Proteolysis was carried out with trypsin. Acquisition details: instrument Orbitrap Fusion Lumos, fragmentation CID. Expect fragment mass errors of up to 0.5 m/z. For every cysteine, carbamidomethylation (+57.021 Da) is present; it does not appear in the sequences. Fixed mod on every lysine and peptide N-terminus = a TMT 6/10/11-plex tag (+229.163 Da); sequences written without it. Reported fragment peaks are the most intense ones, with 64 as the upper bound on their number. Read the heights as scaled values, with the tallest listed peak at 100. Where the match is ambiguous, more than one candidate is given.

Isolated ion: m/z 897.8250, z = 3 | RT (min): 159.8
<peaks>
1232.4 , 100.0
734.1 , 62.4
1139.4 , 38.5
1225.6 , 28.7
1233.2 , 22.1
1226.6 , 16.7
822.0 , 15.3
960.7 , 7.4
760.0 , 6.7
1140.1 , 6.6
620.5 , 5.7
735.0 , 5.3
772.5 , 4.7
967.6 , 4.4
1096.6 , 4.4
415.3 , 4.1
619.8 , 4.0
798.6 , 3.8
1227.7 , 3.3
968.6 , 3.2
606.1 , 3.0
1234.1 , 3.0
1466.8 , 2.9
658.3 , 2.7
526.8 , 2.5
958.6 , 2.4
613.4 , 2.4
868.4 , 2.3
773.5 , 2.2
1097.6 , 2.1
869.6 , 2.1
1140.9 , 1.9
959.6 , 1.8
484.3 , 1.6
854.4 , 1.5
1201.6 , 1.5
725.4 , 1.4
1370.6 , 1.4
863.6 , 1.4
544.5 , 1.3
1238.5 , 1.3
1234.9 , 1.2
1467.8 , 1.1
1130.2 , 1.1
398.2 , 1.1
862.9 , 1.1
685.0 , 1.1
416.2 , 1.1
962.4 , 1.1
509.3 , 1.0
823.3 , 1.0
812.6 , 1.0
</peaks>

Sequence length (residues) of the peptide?
The peptide is 18 residues long.

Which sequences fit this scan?
LWEPLVEEPPADQWKWPI (almost certain)

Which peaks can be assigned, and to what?
1232.4 (b16^2) | 734.1 (y10^2) | 1139.4 (b15^2) | 1225.6 (b8) | 1226.6 (b8 iso1) | 772.5 (y4) | 967.6 (b6) | 1096.6 (b7) | 415.3 (y3) | 798.6 (y11^2) | 968.6 (b6 iso1) | 1466.8 (y10) | 658.3 (b3) | 958.6 (y5) | 868.4 (b5) | 773.5 (y4 iso1) | 1097.6 (b7 iso1) | 959.6 (y5 iso1) | 1467.8 (y10 iso1) | 416.2 (y3 iso1)

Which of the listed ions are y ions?
y3, y4, y5, y10 and y11.

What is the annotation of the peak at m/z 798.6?
m/z 798.6 is identified as y11^2, representing the last 11 residues (EPPADQWKWPI), charge 2+.